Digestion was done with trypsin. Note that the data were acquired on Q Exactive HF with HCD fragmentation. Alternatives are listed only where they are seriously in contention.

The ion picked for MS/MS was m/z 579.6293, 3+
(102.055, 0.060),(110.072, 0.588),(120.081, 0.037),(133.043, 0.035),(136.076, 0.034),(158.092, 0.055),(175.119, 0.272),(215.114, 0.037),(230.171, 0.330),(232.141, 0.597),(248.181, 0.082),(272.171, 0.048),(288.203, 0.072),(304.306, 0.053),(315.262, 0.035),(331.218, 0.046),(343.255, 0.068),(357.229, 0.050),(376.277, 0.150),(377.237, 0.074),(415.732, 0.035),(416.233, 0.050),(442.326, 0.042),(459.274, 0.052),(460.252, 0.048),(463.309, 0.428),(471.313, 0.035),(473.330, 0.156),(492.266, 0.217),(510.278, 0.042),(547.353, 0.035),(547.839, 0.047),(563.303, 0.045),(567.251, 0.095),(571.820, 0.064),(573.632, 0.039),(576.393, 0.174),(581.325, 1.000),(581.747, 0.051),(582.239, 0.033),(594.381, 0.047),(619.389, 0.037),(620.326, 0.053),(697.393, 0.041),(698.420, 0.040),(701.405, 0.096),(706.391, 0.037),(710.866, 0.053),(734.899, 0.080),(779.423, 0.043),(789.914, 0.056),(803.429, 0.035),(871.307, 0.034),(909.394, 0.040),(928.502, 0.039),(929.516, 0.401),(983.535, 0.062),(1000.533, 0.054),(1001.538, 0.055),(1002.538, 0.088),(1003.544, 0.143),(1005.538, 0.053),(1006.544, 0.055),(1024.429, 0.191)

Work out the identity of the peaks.
y1+ 376.277 | y2+ 463.309 | y3+ 576.393 | y4++ 357.229 | b2+ 492.266 | b3+ 620.326 | b5+ 909.394 | b6+ 1024.429 | immonium E 102.055 | immonium H 110.072 | immonium F 120.081 | immonium C(cam) 133.043 | whole tag 230.171

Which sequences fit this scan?
#1 [+229.1629]-DFQC[+57.0215]EDHISK[+229.1629] (prob. 0.98)

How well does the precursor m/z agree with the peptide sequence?
Calculation gives m/z 579.6274, hence an error of +3.2 ppm.

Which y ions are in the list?
y1, y2, y3 and y4.

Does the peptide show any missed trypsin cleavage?
None were missed.

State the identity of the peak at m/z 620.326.
You are looking at b3+ at m/z 620.326, which corresponds to the first 3 residues (DFQ), charge 1+.